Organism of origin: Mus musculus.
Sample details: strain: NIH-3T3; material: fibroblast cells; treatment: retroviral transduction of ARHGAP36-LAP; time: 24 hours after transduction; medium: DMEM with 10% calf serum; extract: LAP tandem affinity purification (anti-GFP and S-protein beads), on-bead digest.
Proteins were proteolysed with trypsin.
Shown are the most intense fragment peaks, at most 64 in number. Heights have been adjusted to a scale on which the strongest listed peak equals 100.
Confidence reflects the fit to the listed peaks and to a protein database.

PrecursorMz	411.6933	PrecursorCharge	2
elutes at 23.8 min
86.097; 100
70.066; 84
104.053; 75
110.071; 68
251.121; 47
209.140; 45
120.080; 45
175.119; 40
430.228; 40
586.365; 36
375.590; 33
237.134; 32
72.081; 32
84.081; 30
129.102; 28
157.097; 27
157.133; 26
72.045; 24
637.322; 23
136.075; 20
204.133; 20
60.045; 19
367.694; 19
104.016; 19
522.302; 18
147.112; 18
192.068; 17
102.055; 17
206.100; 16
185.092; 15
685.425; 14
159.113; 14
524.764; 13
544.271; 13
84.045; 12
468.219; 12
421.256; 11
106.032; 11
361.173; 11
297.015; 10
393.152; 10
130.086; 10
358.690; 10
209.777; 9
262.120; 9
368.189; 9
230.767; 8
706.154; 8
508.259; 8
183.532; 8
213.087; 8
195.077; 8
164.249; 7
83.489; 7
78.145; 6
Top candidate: MFNPEGK 95%
Formula: C36H55N9O11S; Explained intensity: 34%; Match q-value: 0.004; Taxon: Mus musculus; Observed mass: 821.372 Da; Order taken from the database: M1-F2, P4-E5
Fragment matches: 147.112 (y1); 204.133 (y2); 430.228 (y4); 544.271 (y5); 129.102 (y1-H2O); 130.086 (y1-NH3); 251.121 (a2); 70.066 (Imm-P); 84.045 (Imm-E-H2O); 84.081 (Imm-K-NH3); 102.055 (Imm-E); 104.053 (Imm-M); 120.080 (Imm-F)